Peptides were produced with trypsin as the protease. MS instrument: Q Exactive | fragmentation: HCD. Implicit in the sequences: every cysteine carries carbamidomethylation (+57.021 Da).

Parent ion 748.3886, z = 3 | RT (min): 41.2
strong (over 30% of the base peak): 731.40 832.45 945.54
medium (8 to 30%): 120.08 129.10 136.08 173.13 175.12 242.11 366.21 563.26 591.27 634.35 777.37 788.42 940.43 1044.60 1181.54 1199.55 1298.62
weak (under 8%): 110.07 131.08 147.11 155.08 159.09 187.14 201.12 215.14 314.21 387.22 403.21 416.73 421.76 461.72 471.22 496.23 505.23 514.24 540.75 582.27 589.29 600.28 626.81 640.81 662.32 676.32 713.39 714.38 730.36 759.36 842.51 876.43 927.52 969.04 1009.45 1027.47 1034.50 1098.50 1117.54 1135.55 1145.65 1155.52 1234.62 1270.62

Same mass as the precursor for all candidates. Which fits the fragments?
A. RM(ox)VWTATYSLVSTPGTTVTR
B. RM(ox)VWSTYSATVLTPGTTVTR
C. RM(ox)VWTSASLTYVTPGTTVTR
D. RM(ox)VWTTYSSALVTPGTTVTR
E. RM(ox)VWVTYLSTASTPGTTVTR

Option B. Matched b and y ion counts: 8 for A, 20 for B, 9 for C, 11 for D and 8 for E.

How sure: very strong
Annotation: immonium Y = 136.08, internal PG = 155.08, immonium W = 159.09, internal TV-CO = 173.13, y1+ = 175.12, internal LT-CO = 187.14, internal TV = 201.12, internal LT = 215.14, internal TVL = 314.21, y7++ = 366.21, b3+ = 403.21, y8++ = 416.73, b7-H2O++ = 461.72, b8-H2O++ = 505.23, b8++ = 514.24, b9-H2O++ = 540.75, b4+ = 589.29, b10-H2O++ = 591.27, b10++ = 600.28, y6+ = 634.35, b11-H2O++ = 640.81, b5+ = 676.32, y7-H2O+ = 713.39, y7-NH3+ = 714.38, y7+ = 731.40, b6-H2O+ = 759.36, b6+ = 777.37, y8+ = 832.45, b7-CH4SO+ = 876.43, y9-H2O+ = 927.52, b7+ = 940.43, y9+ = 945.54, b8-H2O+ = 1009.45, b8+ = 1027.47, b9-CH4SO+ = 1034.50, y10+ = 1044.60, b9+ = 1098.50, b10-CH4SO+ = 1135.55, y11+ = 1145.65, b10-H2O+ = 1181.54, b10+ = 1199.55, b11-CH4SO+ = 1234.62, a11+ = 1270.62, b11+ = 1298.62